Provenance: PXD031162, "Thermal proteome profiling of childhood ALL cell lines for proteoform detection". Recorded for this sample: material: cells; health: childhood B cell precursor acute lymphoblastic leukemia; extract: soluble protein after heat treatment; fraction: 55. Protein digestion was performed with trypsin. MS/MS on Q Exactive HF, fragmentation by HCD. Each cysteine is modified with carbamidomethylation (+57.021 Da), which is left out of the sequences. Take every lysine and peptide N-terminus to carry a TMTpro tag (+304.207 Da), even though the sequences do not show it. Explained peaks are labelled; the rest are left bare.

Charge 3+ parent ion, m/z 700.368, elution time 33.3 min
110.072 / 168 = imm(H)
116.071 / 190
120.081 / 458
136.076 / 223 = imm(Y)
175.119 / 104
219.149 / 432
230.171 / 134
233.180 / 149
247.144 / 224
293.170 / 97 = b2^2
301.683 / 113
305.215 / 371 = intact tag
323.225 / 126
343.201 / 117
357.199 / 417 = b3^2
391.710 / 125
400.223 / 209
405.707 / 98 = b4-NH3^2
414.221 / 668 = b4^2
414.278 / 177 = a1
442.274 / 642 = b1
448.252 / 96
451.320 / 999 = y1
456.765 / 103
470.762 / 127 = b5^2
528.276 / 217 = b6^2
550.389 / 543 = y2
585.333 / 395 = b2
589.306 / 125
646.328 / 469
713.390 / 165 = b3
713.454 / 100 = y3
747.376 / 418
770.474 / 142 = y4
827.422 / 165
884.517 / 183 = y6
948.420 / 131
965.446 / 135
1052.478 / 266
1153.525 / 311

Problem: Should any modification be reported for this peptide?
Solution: Yes, list methylation on E2.

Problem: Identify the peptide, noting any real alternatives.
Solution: {"HE[Methyl]QNIDCGGGYVK": "90%"}

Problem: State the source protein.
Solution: Calreticulin (CALR, P27797), residues 99 to 111.